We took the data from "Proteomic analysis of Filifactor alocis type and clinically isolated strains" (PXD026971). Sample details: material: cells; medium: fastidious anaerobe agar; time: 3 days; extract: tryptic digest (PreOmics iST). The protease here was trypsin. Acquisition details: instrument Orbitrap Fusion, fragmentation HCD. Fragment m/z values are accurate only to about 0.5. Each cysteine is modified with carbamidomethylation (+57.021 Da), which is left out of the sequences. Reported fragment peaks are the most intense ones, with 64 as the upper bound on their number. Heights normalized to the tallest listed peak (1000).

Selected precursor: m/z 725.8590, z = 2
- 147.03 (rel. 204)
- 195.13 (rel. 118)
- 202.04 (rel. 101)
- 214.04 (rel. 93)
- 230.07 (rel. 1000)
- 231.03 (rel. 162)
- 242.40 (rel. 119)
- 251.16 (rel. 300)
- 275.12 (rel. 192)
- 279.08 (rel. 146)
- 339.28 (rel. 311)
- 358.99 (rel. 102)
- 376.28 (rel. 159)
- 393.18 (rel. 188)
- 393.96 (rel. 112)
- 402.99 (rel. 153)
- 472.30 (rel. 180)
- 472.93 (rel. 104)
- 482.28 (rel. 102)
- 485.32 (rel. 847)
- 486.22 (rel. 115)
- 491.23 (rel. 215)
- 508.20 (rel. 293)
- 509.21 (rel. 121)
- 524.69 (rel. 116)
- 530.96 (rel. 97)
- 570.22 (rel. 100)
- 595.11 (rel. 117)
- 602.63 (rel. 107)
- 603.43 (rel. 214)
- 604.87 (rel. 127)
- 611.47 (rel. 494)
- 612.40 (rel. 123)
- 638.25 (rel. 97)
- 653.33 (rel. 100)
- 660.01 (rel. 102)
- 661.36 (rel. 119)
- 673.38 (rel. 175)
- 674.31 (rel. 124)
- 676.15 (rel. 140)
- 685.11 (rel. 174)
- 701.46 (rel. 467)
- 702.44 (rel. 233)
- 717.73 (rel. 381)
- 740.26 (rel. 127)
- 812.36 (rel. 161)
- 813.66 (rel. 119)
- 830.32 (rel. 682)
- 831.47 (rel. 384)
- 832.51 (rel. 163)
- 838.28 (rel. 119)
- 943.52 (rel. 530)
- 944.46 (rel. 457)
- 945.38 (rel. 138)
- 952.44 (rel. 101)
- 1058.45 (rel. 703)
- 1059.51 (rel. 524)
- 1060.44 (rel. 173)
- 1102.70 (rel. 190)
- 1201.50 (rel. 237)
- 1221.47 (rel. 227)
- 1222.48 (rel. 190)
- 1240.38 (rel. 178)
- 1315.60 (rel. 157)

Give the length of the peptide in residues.
Residues: 12.

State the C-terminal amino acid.
That is lysine (K).

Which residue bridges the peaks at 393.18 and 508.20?
The spacing comes out at 115.02. That corresponds to aspartate (D), residue mass 115.03.

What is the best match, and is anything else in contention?
  DNYDIESEPLKK | 99%

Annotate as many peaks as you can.
230.07: b2+
485.32: y4+
1058.45: y9+
830.32: y7+
943.52: y8+
1059.51: y9+ M+1
611.47: y10++
701.46: y6+
831.47: y7+ M+1
717.73: prec-NH3++
508.20: b4+
702.44: y6+ M+1
1221.47: y10+
491.23: b4-NH3+
147.03: y1+
275.12: y2+
1222.48: y10+ M+1
393.18: b3+
472.30: y8++
812.36: y7-H2O+
376.28: b3-NH3+
509.21: b4+ M+1
486.22: y4+ M+1
202.04: a2+

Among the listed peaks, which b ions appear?
b2, b3 and b4.

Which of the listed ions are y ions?
y1, y2, y4, y6, y7, y8, y9 and y10.

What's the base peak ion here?
What appears at m/z 230.07 is b2+, namely the first 2 residues (DN), charge 1+.